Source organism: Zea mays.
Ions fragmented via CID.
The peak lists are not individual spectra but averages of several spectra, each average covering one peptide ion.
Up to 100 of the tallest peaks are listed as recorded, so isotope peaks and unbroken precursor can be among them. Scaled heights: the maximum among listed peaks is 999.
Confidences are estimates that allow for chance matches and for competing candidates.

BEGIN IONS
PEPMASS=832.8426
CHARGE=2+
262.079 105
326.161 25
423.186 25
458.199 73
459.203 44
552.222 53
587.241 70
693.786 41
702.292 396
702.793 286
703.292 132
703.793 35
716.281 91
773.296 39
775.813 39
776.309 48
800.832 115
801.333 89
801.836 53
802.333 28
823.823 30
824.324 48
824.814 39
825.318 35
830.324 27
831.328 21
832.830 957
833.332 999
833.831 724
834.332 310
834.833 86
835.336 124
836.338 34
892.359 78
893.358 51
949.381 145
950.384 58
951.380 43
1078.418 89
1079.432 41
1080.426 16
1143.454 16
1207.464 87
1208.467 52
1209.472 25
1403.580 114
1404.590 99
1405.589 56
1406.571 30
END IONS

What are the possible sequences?
* NM[Oxidation]PVEEGGPGEEM[Oxidation]EK, probability 99%

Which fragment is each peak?
b2: 262.079
internal-PVE: 326.161
y3: 423.186
b4: 458.199
b4 iso1: 459.203
y4: 552.222
b5: 587.241
y13-NH3²⁺: 693.786
y13²⁺: 702.292
y13²⁺ iso1: 702.793
y13²⁺ iso2: 703.292
y13²⁺ iso3: 703.793
b6: 716.281
b7: 773.296
y14²⁺: 775.813
y14²⁺ iso1: 776.309
precursor-CH4SO²⁺: 800.832
precursor-CH4SO²⁺ iso1: 801.333
precursor-CH4SO²⁺ iso2: 801.836
a8: 802.333
precursor-H2O²⁺: 823.823
precursor-NH3²⁺: 824.324
precursor-NH3²⁺ iso1: 824.814
precursor-NH3²⁺ iso2: 825.318
b8: 830.324
b8 iso1: 831.328
precursor²⁺: 832.830
precursor²⁺ iso1: 833.332
precursor²⁺ iso2: 833.831
precursor²⁺ iso3: 834.332
y8: 892.359
y8 iso1: 893.358
y9: 949.381
y9 iso1: 950.384
y9 iso2: 951.380
y10: 1078.418
y10 iso1: 1079.432
y10 iso2: 1080.426
y11-CH4SO: 1143.454
y11: 1207.464
y11 iso1: 1208.467
y11 iso2: 1209.472
y13: 1403.580
y13 iso1: 1404.590
y13 iso2: 1405.589
y13 iso3: 1406.571

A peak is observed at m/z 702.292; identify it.
The peak at m/z 702.292 is the ion y13²⁺, which here means the last 13 residues (PVEEGGPGEEMEK), charge 2+.

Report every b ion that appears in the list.
b2, b4, b5, b6, b7 and b8.

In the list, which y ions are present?
y3, y4, y8, y9, y10, y11, y13 and y14.